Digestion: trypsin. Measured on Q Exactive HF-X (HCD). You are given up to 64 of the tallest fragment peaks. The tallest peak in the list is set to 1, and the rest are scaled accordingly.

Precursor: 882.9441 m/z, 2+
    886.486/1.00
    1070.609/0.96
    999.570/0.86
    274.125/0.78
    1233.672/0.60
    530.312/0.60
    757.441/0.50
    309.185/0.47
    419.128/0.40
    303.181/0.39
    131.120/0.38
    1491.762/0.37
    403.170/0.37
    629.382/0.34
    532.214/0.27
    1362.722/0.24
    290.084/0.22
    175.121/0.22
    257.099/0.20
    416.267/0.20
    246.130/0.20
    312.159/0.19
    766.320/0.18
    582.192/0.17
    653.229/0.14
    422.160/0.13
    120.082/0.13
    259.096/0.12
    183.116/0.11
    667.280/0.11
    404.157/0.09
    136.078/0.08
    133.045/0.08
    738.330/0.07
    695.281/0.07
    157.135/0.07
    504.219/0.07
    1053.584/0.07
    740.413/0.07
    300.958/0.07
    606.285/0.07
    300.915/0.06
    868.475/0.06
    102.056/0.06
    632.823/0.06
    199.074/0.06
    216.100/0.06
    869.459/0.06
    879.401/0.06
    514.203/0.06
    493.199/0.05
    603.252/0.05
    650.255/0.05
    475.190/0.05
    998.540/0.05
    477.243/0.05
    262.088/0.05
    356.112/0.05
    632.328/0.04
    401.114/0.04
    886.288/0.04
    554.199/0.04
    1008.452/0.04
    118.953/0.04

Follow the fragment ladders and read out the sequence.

Precursor record: m/z 882.9441 | charge 2+ | neutral mass 1763.874 Da.

y ladder, starting at 19.018 for water plus a proton, read from the C-terminus:
y1 175.121: +156.103 = R
y2 303.181: +128.060 = Q
y3 416.267: +113.086 = L/I
y4 530.312: +114.045 = N
y5 629.382: +99.070 = V
y6 757.441: +128.059 = Q
y7 886.486: +129.045 = E
y8 999.570: +113.084 = L/I
y9 1070.609: +71.039 = A
y10 1233.672: +163.063 = Y
y11 1362.722: +129.050 = E
y12 1491.762: +129.040 = E
Last y ion to MH+: 273.12 = tentatively C(+57.02) + L/I, or S + W, order unknown

From a start of one proton (1.007), the b ions read from the N-terminal end:
b2 274.125: +273.118 = tentatively C(+57.02) + L/I, or S + W, order unknown
b3 403.170: +129.045 = E
b4 532.214: +129.044 = E
b5 695.281: +163.067 = Y
b6 766.320: +71.039 = A
b7 879.401: +113.081 = L/I
b8 1008.452: +129.051 = E

Putting the steps together: [gap 273.118]EEYALEQVNLQR. This is not a full sequence. L stands for leucine or isoleucine, which have the same mass.

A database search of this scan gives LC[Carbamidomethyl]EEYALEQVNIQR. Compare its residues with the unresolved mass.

273.118 Da is LC[Carbamidomethyl], whose residues add up to 273.115.
The whole peptide comes to 1763.851 Da, against 1763.874 measured.

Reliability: near certain
Fragment annotation: {"102.06": "imm. E", "133.05": "imm. C(cam)", "136.08": "imm. Y", "175.12": "y1", "246.13": "a2", "259.10": "int. EE", "262.09": "int. C[Carbamidomethyl]E-CO", "274.13": "b2", "290.08": "int. C[Carbamidomethyl]E", "303.18": "y2", "403.17": "b3", "416.27": "y3", "419.13": "int. C[Carbamidomethyl]EE", "422.16": "int. EEY", "477.24": "int. EYAL", "493.20": "int. EEYA", "504.22": "a4", "514.20": "b4-H2O", "530.31": "y4", "532.21": "b4", "582.19": "int. C[Carbamidomethyl]EEY", "629.38": "y5", "667.28": "a5", "695.28": "b5", "740.41": "y6-NH3", "757.44": "y6", "766.32": "b6", "868.48": "y7-H2O", "869.46": "y7-NH3", "879.40": "b7", "886.49": "y7", "999.57": "y8", "1008.45": "b8", "1053.58": "y9-NH3", "1070.61": "y9", "1233.67": "y10", "1362.72": "y11", "1491.76": "y12"}